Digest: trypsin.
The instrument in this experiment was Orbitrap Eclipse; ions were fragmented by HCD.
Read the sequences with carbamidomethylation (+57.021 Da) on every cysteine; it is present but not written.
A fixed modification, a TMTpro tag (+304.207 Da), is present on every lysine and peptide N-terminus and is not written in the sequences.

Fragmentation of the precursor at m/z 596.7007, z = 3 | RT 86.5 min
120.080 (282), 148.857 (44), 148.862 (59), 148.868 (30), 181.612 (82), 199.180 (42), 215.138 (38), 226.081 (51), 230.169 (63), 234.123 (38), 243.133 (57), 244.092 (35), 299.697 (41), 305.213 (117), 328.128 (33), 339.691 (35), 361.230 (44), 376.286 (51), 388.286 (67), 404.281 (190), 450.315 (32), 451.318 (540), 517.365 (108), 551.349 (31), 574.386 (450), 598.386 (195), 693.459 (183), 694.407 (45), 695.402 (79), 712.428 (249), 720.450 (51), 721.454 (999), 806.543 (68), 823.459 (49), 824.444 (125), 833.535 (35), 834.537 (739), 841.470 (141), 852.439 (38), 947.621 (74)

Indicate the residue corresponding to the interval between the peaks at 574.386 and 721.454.
Between the peaks lies a gap of 147.068, matching phenylalanine (F), for which the residue mass is 147.068.

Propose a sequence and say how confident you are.
VLGFLIENFK [confident, 99%]

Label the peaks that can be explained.
imm. F at 120.080 | int(IE-CO) at 215.138 | int(EN-H2O) at 226.081 | int(IE) at 243.133 | int(EN) at 244.092 | y2^2 at 299.697 | whole tag at 305.213 | a1 at 376.286 | b1 at 404.281 | y1 at 451.318 | b2 at 517.365 | b3 at 574.386 | y2 at 598.386 | a4 at 693.459 | y3-NH3 at 695.402 | y3 at 712.428 | b4 at 721.454 | a5 at 806.543 | y4-H2O at 823.459 | y4-NH3 at 824.444 | b5 at 834.537 | y4 at 841.470 | b6 at 947.621

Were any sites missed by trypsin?
There are none.